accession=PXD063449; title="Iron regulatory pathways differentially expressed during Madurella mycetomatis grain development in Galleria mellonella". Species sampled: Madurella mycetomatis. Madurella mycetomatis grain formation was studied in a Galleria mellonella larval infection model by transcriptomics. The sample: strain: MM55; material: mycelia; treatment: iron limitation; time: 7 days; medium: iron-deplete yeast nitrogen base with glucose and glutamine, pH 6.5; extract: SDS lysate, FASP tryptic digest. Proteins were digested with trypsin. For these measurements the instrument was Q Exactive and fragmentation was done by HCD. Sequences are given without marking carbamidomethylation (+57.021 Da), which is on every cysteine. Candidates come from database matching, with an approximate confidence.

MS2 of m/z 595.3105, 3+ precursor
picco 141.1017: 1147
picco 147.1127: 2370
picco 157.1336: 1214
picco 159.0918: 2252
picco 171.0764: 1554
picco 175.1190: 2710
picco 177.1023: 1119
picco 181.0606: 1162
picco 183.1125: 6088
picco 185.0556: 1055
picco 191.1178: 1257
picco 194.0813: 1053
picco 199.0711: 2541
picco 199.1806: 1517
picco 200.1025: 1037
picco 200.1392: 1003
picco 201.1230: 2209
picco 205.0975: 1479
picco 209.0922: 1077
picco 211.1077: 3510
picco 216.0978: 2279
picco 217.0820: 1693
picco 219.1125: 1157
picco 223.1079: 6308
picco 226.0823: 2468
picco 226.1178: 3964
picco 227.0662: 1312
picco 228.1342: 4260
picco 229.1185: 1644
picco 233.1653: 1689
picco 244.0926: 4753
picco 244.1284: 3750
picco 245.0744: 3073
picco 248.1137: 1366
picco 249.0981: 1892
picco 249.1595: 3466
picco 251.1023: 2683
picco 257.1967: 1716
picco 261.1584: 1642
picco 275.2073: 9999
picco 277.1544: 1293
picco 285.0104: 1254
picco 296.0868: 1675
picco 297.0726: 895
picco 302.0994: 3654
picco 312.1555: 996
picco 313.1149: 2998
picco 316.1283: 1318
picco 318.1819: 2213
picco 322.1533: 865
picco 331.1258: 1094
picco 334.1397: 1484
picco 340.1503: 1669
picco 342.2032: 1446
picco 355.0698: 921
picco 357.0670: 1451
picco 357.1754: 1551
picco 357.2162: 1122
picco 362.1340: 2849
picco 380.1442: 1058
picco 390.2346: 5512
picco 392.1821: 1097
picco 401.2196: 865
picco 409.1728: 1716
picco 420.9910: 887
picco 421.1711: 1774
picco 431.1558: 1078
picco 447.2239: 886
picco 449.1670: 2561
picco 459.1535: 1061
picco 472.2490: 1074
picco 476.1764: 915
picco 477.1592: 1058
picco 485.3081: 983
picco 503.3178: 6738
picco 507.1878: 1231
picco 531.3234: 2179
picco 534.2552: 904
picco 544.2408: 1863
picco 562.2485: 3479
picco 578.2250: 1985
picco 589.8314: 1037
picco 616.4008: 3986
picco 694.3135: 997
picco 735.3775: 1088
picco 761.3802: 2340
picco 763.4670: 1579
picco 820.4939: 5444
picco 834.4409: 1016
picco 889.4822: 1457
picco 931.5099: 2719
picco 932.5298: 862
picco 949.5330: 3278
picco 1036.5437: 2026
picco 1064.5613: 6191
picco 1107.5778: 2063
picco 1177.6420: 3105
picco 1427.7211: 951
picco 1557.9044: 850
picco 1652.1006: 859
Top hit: LNESYLDEGFILDKK
Confidence in the match: very high
PTMs: none
Elemental formula: C81H126N18O27
Intensity explained: 40%
Backbone bonds with an ion: 12 of 14
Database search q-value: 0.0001
From protein: T-complex protein 1 subunit beta (MMYC01_208940, A0A175VTQ2)
Taxon: Madurella mycetomatis
Annotated peaks: y1 147.11 | y2 275.21 | y3 390.23 | y4 503.32 | y5 616.40 | y6 763.47 | y7 820.49 | y8 949.53 | y9 1064.56 | y10 1177.64 | b2 228.13 | b3 357.18 | y2-H2O 257.20 | y4-H2O 485.31 | b2-NH3 211.11 | b3-NH3 340.15 | a2 200.14 | int DEG 302.10 | int NES-H2O 313.11 | int EGF-H2O 316.13 | int GFI 318.18 | int NES 331.13 | int EGF 334.14 | int ILD 342.20 | int ESY-H2O 362.13 | int ESY 380.14 | int YLD 392.18 | int EGFI 447.22 | int DEGF 449.17